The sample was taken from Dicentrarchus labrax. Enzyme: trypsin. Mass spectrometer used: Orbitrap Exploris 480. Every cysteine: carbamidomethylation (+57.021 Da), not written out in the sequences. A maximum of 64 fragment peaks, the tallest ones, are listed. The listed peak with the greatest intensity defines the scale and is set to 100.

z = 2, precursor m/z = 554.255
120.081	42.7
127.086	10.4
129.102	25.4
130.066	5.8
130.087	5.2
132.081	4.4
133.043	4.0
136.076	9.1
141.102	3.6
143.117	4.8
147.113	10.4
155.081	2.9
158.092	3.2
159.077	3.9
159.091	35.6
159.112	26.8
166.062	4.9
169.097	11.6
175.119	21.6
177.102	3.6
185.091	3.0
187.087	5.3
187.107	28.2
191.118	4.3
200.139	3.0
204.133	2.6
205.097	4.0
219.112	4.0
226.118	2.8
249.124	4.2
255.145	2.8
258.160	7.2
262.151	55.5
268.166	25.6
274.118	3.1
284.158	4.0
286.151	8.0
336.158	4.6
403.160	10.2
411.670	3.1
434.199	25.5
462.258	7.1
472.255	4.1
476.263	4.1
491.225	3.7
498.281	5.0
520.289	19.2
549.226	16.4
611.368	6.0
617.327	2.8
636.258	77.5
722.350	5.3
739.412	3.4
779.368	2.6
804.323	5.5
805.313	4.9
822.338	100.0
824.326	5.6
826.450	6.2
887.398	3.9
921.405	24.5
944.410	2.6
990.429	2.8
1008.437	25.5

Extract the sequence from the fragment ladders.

Precursor m/z 554.255 at 2+ works out to 1106.495 Da neutral mass.

We read the y series from the C-terminus, starting from water plus a proton (19.018):
y1 175.119: +156.101 = R
y2 262.151: +87.032 = S
y4 434.199: +172.048 = possibly D + G (order not shown)
y5 549.226: +115.027 = D
y6 636.258: +87.032 = S
y7 822.338: +186.080 = W
y8 921.405: +99.067 = V
y9 1008.437: +87.032 = S
MH+ - last y ion: 99.07 = V

Here is the b series, read from the N-terminus and starting from a proton (1.007):
b2 187.107: +186.100 = possibly S + V (order not shown)
b4 472.255: +285.148 = possibly E + R, or V + W (order not shown)

So far the sequence reads VSVWSD(172.048 Da)SR, with masses in place of the unread parts.

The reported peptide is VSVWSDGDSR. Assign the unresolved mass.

GD accounts for the 172.048 gap (calc. 172.048).
Its calculated mass is 1106.499 Da, and the precursor gives 1106.495.

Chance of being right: 0.99
What each peak is:
y1-NH3: 158.09
imm. W: 159.09
a2: 159.11
b2-H2O: 169.10
y1: 175.12
b2: 187.11
y2: 262.15
b3-H2O: 268.17
int. WS: 274.12
y7-NH3^2: 403.16
y7^2: 411.67
y4: 434.20
b4: 472.26
y5: 549.23
y6: 636.26
y7-H2O: 804.32
y7-NH3: 805.31
y7: 822.34
y8: 921.41
y9-H2O: 990.43
y9: 1008.44